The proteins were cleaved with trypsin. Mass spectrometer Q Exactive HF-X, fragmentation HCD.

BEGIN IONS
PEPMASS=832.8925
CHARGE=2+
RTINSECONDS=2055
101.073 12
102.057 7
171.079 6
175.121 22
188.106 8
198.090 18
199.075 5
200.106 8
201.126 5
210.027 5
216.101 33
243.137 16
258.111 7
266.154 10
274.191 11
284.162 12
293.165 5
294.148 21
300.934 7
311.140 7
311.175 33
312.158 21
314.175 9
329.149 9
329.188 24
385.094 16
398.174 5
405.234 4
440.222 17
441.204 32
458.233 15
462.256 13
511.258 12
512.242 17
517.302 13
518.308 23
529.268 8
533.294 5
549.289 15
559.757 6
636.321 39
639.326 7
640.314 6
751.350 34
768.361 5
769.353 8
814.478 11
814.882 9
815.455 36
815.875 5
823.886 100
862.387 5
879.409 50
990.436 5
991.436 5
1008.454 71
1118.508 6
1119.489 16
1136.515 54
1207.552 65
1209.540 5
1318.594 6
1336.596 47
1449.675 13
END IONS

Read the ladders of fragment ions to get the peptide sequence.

Precursor: m/z 832.8925; charge: 2+; neutral mass: 1663.770 Da.

Take water plus a proton (19.018) as the start and read the y series from the C-terminus:
y1 175.121: +156.103 = R
y2 274.191: +99.070 = V
y3 405.234: +131.043 = M
y4 462.256: +57.022 = G
y5 549.289: +87.033 = S
y6 636.321: +87.032 = S
y7 751.350: +115.029 = D
y8 879.409: +128.059 = Q
y9 1008.454: +129.045 = E
y10 1136.515: +128.061 = Q
y11 1207.552: +71.037 = A
y12 1336.596: +129.044 = E
y13 1449.675: +113.079 = L/I
The whole peptide (MH+) lies 215.10 above the last y ion, matching possibly N + T, or Q + S

Stepping through the b ions from the N-terminus, beginning from a proton (1.007):
b2 216.101: +215.094 = possibly N + T, or Q + S
b3 329.188: +113.087 = L/I
b4 458.233: +129.045 = E
b5 529.268: +71.035 = A

That gives [215.094]LEAQEQDSSGMVR; these steps do not settle the rest. Each L may be isoleucine.

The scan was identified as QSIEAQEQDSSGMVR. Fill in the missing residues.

215.094 = QS (calculated 215.091)
Calculated mass 1663.747 Da; observed 1663.770 Da.

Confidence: 0.99
Fragment assignments: {"175.12": "y1", "274.19": "y2", "405.23": "y3", "462.26": "y4", "549.29": "y5", "636.32": "y6", "751.35": "y7", "879.41": "y8", "1008.45": "y9", "1136.52": "y10", "1207.55": "y11", "1336.60": "y12", "1449.68": "y13", "216.10": "b2", "329.19": "b3", "458.23": "b4", "529.27": "b5", "862.39": "y8-17", "990.44": "y9-18", "991.44": "y9-17", "1118.51": "y10-18", "1119.49": "y10-17", "559.76": "y10-18(2+)", "1318.59": "y12-18", "198.09": "b2-18", "199.08": "b2-17", "311.18": "b3-18", "312.16": "b3-17", "440.22": "b4-18", "441.20": "b4-17", "511.26": "b5-18", "512.24": "b5-17", "768.36": "b7-18", "769.35": "b7-17", "101.07": "a1", "188.11": "a2", "823.89": "precursor-18(2+)", "200.11": "AQ internal", "201.13": "SI internal", "243.14": "IE internal", "258.11": "QE internal", "311.14": "EAQ-18 internal", "314.18": "IEA internal", "329.15": "EAQ internal", "102.06": "E immonium"}